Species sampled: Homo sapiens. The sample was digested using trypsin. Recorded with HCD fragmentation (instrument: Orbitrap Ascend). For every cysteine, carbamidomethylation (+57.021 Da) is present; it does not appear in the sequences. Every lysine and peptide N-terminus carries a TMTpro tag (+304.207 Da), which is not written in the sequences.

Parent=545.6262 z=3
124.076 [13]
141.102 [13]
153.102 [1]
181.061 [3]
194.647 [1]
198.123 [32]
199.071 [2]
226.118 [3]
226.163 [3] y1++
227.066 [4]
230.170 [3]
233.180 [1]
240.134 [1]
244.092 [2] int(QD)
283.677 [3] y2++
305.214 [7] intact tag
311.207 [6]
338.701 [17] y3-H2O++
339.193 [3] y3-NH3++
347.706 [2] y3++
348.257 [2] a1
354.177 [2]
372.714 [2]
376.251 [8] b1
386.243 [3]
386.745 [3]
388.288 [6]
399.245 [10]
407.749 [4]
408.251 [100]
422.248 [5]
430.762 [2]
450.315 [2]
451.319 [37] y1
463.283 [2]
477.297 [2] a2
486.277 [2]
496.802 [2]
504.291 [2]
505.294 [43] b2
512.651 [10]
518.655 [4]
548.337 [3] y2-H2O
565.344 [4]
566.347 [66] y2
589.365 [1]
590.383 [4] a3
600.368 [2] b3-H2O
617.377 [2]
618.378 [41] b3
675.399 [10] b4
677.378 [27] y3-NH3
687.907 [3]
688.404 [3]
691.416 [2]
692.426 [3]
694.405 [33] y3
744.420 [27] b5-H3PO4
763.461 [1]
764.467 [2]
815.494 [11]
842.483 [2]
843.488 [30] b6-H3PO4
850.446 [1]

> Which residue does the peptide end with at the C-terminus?
The residue is lysine (K).

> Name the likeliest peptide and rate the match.
AELGS(+79.97)VQDK, probability 0.99

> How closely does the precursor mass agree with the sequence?
The m/z should be 545.6264 in theory, so the error is -0.4 ppm.